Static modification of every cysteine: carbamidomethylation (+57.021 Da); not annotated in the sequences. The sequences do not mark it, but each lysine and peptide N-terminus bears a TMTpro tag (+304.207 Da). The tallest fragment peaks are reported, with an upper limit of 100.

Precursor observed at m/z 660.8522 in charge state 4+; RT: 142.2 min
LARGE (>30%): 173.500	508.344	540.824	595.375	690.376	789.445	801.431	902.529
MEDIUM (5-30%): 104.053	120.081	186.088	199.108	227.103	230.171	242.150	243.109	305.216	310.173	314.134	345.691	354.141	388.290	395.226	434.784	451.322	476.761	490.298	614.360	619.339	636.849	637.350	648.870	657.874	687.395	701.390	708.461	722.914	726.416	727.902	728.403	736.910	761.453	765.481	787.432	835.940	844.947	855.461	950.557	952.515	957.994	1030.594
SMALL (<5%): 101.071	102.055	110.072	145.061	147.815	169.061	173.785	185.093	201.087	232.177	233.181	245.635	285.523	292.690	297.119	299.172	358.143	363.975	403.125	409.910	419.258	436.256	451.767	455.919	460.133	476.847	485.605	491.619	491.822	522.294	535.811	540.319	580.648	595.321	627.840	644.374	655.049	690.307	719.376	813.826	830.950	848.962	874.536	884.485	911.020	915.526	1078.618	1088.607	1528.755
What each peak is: 451.322 is y1 +K; 508.344 is y2 +G; 595.375 is y3 +S; 726.416 is y4 +M; 855.461 is y5 +E; 952.515 is y6 +P; 476.761 is y6^2+; 436.256 is b1 +M; 434.784 is b2^2+ +K; 540.824 is b4^2+ +PD; 614.360 is b5^2+ +F; 657.874 is b6^2+ +S; 701.390 is b7^2+ +S; 736.910 is b8^2+ +A; 801.431 is b9^2+ +E; 844.947 is b10^2+ +S; 957.994 is b12^2+ +PE; 648.870 is b6-H2O^2+; 727.902 is b8-H2O^2+; 728.403 is b8-NH3^2+; 835.940 is b10-H2O^2+; 145.061 is internal SG; 185.093 is internal SP; 199.108 is internal PE-CO; 201.087 is internal AE; 227.103 is internal PE; 314.134 is internal ESP; 358.143 is internal PEM; 102.055 is imm E; 104.053 is imm M; 120.081 is imm F; 305.216 is intact tag
Plausible peptides: {"MKPDFSSAESPEMSGK": 0.99}
Precursor error: +1.5 ppm
Cleavages seen: 14 of 15
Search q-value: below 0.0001
Source protein: Dehydrogenase/reductase SDR family member 1 (Dhrs1, Q99L04)
Residues: 219-234
Taxon: Mus musculus
Neutral mass: 2639.380 Da
Apparently also in the isolation window: NAEAVLQGQGLSGK, 3+, precursor 660.72. Ions: 490.298 is b2; 619.339 is b3; 690.376 is b4; 708.461 is y4; 765.481 is y5; 789.445 is b5; 902.529 is b6; 950.557 is y7; 1030.594 is b7; 1078.618 is y8

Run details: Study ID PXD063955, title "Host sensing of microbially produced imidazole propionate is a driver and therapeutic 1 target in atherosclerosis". In terms of species, the sample is from Mus musculus. Proteolysis was carried out with trypsin. Run on Orbitrap Fusion, fragmented with HCD.